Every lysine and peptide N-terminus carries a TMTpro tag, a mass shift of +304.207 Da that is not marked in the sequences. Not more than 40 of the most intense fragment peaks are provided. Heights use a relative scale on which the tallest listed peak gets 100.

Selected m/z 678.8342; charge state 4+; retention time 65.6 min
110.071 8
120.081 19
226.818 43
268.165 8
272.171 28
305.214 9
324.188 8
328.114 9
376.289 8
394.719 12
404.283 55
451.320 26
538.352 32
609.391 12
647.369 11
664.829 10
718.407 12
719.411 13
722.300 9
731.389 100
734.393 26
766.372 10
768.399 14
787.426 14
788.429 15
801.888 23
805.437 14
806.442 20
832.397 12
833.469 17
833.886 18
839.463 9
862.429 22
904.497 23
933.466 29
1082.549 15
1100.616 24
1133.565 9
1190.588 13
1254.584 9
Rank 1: VPDDMAIAGFHGHDIGQVM[+15.9949]EPR
Match confidence: probable
Mods: oxidation on M19
Error: -1.6 ppm
Cleavages seen: 8 of 21
Observed mass: 2711.308 Da
Peak identities:
110.071 8 imm(H)
120.081 19 imm(F)
226.818 43 ?
268.165 8 ?
272.171 28 y(2)
305.214 9 whole tag
324.188 8 ?
328.114 9 internal-PDD
376.289 8 a(1)
394.719 12 ?
404.283 55 b(1)
451.320 26 ?
538.352 32 ?
609.391 12 ?
647.369 11 ?
664.829 10 ?
718.407 12 ?
719.411 13 ?
722.300 9 ?
731.389 100 b(4)
734.393 26 ?
766.372 10 ?
768.399 14 y(7)-64
787.426 14 ?
788.429 15 ?
801.888 23 y(15)-64(2+)
805.437 14 ?
806.442 20 ?
832.397 12 y(7)
833.469 17 ?
833.886 18 y(15)(2+)
839.463 9 ?
862.429 22 b(5)
904.497 23 ?
933.466 29 b(6)
1082.549 15 ?
1100.616 24 ?
1133.565 9 y(10)-64
1190.588 13 y(11)-64
1254.584 9 y(11)

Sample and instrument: The digesting enzyme was trypsin. For these measurements the instrument was Orbitrap Fusion Lumos.